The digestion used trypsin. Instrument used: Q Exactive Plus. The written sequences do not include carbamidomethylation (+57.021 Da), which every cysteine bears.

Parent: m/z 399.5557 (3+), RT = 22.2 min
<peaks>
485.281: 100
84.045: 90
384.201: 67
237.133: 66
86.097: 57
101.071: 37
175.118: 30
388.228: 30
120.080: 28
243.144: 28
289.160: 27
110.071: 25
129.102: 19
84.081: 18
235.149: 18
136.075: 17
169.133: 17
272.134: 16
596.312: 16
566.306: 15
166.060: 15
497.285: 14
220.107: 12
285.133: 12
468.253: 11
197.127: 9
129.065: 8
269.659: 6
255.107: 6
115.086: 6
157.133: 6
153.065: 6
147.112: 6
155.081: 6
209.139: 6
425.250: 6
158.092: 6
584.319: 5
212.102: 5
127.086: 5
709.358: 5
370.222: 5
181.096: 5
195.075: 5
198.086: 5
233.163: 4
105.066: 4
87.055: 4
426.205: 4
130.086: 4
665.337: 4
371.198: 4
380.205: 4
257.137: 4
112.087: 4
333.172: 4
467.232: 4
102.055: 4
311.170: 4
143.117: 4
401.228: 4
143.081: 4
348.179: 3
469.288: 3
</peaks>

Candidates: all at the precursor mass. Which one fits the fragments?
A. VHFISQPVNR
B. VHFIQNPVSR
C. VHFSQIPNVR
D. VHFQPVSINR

A, VHFISQPVNR. Matched b and y ion counts: 9 for A, 5 for B, 6 for C and 4 for D.

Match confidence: 99%
Fragment ions: 485.281 (y4), 84.045 (Imm-Q-NH3), 384.201 (b3), 237.133 (b2), 86.097 (Imm-L/I), 101.071 (Imm-Q), 175.118 (y1), 388.228 (y3), 120.080 (Imm-F), 243.144 (y4++), 289.160 (y2), 110.071 (Imm-H), 169.133 (int(PV-CO)), 272.134 (y2-NH3), 596.312 (y5-NH3), 566.306 (b5-H2O), 497.285 (b4), 285.133 (int(HF)), 468.253 (y4-NH3), 197.127 (int(PV)), 209.139 (a2), 158.092 (y1-NH3), 584.319 (b5), 87.055 (Imm-N), 371.198 (y3-NH3), 257.137 (int(HF-CO)), 112.087 (Imm-R-NH3), 311.170 (int(PVN)), 348.179 (b6-NH3++), 469.288 (a4)